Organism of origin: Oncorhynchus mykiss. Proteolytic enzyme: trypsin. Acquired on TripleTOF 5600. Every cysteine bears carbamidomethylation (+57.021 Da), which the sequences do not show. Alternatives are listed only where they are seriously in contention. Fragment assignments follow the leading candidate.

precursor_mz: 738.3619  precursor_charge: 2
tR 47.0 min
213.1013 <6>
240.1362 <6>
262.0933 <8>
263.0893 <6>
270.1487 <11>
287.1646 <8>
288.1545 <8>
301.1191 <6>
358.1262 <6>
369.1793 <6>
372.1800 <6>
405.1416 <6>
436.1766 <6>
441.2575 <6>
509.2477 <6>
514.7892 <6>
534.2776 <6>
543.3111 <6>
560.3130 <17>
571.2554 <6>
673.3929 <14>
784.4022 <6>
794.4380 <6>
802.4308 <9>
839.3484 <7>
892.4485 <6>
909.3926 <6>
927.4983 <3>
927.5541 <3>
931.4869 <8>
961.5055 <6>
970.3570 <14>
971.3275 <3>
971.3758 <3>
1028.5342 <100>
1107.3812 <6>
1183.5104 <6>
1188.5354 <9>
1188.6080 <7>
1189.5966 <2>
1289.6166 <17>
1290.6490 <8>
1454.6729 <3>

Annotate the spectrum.
  560.3130 y6+
  673.3929 y7+
  802.4308 y8+
  931.4869 y9+
  1028.5342 y10+
  1289.6166 y12+
  288.1545 b3+
  270.1487 b3-H2O+

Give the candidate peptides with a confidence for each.
SVTCPEELGGLASR
Probability correct: 0.99

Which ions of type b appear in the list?
b3.

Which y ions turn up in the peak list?
y6, y7, y8, y9, y10 and y12.

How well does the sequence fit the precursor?
Theory gives m/z 738.3616; the error is then +0.4 ppm.